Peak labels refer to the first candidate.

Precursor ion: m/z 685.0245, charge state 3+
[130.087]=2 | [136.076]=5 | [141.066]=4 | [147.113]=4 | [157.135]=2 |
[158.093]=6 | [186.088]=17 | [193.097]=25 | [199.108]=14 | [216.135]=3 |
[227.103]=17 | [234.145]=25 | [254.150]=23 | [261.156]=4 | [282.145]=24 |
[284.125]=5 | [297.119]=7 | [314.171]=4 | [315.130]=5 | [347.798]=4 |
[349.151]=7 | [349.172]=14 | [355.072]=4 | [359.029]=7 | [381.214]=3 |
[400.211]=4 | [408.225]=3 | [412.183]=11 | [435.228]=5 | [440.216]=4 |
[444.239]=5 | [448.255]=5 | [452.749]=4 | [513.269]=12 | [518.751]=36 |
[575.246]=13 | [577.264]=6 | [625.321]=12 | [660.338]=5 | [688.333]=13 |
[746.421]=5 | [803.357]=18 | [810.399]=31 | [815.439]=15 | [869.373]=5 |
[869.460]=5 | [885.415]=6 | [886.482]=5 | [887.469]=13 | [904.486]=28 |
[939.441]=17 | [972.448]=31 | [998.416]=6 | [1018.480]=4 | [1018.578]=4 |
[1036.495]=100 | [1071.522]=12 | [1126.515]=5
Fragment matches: 147.11 is y1, 234.15 is y2, 349.17 is y3, 625.32 is y5, 810.40 is y7, 939.44 is y8, 1036.50 is y9, 518.75 is y9^2, 448.26 is b3, 746.42 is b6, 904.49 is b8, 452.75 is b8^2, 130.09 is y1-17, 216.14 is y2-18, 1018.48 is y9-18, 815.44 is b7-18, 408.23 is b7-18^2, 886.48 is b8-18, 887.47 is b8-17, 193.10 is a1, 158.09 is int. NA-28, 186.09 is int. NA, 199.11 is int. PE-28, 227.10 is int. PE, 284.13 is int. PEG, 297.12 is int. EGQ-18, 315.13 is int. EGQ, 349.15 is int. GQY, 412.18 is int. PEGQ, 575.25 is int. PEGQY, 688.33 is int. PEGQYI, 136.08 is imm. Y
Proposed sequence: [Carbamidomethyl]-YKVLNASAIPEGQYIDSK (prob. 70%)

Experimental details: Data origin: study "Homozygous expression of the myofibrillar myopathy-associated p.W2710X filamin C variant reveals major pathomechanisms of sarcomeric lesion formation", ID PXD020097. Origin (species): Mus musculus. Sample conditions: material: soleus muscle fiber sarcoplasm, laser-microdissected; extract: tryptic digest. Protease used: trypsin. The instrument used was Q Exactive.